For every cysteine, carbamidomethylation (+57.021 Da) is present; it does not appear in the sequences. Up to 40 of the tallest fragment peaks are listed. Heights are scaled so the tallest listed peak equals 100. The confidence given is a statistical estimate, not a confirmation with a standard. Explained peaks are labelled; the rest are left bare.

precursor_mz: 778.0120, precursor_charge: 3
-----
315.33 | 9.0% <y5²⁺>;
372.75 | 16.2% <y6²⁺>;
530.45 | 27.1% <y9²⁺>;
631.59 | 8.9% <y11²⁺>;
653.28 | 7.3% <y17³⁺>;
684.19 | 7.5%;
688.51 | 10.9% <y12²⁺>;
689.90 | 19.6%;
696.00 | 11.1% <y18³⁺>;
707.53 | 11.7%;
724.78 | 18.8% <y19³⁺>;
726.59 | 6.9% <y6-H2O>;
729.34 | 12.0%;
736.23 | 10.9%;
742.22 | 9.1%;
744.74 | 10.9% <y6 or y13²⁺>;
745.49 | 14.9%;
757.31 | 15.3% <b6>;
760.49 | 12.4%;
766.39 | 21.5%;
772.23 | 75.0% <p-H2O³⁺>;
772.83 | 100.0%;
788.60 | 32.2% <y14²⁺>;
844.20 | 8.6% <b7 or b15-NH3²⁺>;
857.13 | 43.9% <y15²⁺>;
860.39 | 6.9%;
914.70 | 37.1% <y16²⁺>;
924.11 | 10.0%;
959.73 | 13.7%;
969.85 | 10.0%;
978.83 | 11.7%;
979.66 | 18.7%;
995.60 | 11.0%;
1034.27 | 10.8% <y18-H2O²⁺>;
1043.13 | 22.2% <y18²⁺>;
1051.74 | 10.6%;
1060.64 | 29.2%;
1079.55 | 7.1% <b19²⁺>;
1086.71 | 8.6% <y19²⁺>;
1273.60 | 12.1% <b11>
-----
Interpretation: CSQEDHSLNSDAEDDRKIGR
ID confidence: 0.99
PTMs: only the fixed ones | Calculated monoisotopic mass: 2331.0146 Da | Error: -0.2 ppm | Intensity explained: 54% | Bonds covered: 12 of 19 | Protein: LIM and cysteine-rich domains protein 1 isoform X1 (LMCD1, A0A6J0TF00) | Protein's organism: Pogona vitticeps | Measured neutral mass: 2331.014 Da

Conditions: Sample species: Pogona vitticeps. Peptides were generated by digestion with trypsin. The mass spectrometer used for acquisition was Orbitrap Fusion Lumos. The fragment scans are low resolution (about ±0.5 m/z).